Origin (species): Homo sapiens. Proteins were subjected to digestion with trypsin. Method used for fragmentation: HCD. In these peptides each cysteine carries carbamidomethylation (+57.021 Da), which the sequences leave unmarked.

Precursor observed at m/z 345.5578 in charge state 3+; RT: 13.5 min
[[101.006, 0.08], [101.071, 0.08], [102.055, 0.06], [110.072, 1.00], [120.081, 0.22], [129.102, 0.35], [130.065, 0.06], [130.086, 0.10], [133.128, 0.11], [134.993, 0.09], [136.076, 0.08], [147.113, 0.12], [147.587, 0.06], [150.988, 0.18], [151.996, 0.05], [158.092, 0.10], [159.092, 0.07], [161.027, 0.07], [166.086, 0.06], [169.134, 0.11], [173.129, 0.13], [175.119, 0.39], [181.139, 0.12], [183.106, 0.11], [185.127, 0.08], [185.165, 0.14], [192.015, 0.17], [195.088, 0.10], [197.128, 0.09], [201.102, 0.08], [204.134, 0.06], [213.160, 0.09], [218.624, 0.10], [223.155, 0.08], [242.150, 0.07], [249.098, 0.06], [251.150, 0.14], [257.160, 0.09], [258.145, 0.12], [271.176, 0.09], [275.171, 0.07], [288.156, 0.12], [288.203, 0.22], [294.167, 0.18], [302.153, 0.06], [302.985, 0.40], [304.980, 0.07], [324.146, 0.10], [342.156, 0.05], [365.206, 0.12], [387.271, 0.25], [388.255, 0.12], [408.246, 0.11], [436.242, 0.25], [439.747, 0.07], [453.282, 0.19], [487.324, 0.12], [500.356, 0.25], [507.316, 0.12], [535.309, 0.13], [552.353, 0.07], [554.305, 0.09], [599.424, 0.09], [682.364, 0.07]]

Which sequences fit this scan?
RHAAVLVLR (99%)

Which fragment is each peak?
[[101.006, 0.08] unknown, [101.071, 0.08] unknown, [102.055, 0.06] unknown, [110.072, 1.00] imm(H), [120.081, 0.22] unknown, [129.102, 0.35] unknown, [130.065, 0.06] unknown, [130.086, 0.10] unknown, [133.128, 0.11] unknown, [134.993, 0.09] unknown, [136.076, 0.08] unknown, [147.113, 0.12] unknown, [147.587, 0.06] b2^2, [150.988, 0.18] unknown, [151.996, 0.05] unknown, [158.092, 0.10] y1-17, [159.092, 0.07] unknown, [161.027, 0.07] unknown, [166.086, 0.06] unknown, [169.134, 0.11] unknown, [173.129, 0.13] unknown, [175.119, 0.39] y1, [181.139, 0.12] unknown, [183.106, 0.11] b3^2, [185.127, 0.08] unknown, [185.165, 0.14] unknown, [192.015, 0.17] unknown, [195.088, 0.10] unknown, [197.128, 0.09] unknown, [201.102, 0.08] unknown, [204.134, 0.06] unknown, [213.160, 0.09] unknown, [218.624, 0.10] b4^2, [223.155, 0.08] unknown, [242.150, 0.07] AAV internal, [249.098, 0.06] unknown, [251.150, 0.14] unknown, [257.160, 0.09] unknown, [258.145, 0.12] unknown, [271.176, 0.09] y2-17, [275.171, 0.07] unknown, [288.156, 0.12] unknown, [288.203, 0.22] y2, [294.167, 0.18] b2, [302.153, 0.06] unknown, [302.985, 0.40] unknown, [304.980, 0.07] unknown, [324.146, 0.10] unknown, [342.156, 0.05] unknown, [365.206, 0.12] b3, [387.271, 0.25] y3, [388.255, 0.12] unknown, [408.246, 0.11] a4, [436.242, 0.25] b4, [439.747, 0.07] unknown, [453.282, 0.19] unknown, [487.324, 0.12] unknown, [500.356, 0.25] y4, [507.316, 0.12] a5, [535.309, 0.13] b5, [552.353, 0.07] unknown, [554.305, 0.09] unknown, [599.424, 0.09] y5, [682.364, 0.07] unknown]

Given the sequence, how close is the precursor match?
The mass error is +0.7 ppm, as the calculated m/z is 345.5576.

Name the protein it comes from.
Serine/threonine-protein kinase mTOR (MTOR, P42345), residues 165 to 173.

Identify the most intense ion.
The annotation at m/z 110.072 is imm(H), which stands for the immonium ion of histidine.